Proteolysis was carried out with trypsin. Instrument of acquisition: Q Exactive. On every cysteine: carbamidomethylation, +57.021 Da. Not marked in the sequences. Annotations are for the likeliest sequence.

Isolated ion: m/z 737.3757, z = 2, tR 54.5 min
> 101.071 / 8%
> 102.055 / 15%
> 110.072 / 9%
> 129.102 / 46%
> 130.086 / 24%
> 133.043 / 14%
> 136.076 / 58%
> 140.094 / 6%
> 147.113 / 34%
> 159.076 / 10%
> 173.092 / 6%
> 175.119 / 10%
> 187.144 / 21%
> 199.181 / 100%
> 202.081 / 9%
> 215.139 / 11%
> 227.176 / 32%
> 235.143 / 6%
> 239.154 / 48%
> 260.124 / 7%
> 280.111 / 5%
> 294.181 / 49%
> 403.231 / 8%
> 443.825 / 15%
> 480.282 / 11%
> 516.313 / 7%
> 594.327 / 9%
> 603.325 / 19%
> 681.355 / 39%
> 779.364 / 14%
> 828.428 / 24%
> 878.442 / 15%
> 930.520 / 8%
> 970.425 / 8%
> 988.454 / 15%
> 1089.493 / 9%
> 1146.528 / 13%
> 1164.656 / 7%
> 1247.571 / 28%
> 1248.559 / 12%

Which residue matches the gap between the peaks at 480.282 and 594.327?
Gap 114.045: asparagine (N), residue mass 114.043.

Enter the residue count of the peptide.
The peptide has 13 residues.

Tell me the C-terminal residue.
K, lysine.

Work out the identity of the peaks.
129.102 = y1-H2O, 130.086 = y1-NH3, 133.043 = immonium C(cam), 147.113 = y1, 159.076 = TG internal, 187.144 = LT-CO internal, 199.181 = a2, 202.081 = SN internal, 215.139 = LT internal, 227.176 = b2, 260.124 = TGT internal, 294.181 = y2, 480.282 = y4, 594.327 = y5, 681.355 = y6, 828.428 = y7, 988.454 = y8, 1089.493 = y9, 1146.528 = y10, 1247.571 = y11

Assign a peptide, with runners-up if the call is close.
* ILTGTCFSNSVFK: 0.99

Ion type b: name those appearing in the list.
b2.

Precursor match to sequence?
Calc. m/z 737.3740, error +2.4 ppm.

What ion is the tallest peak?
The signal at m/z 199.181 is annotated a2: the first 2 residues (IL), charge 1+, minus CO.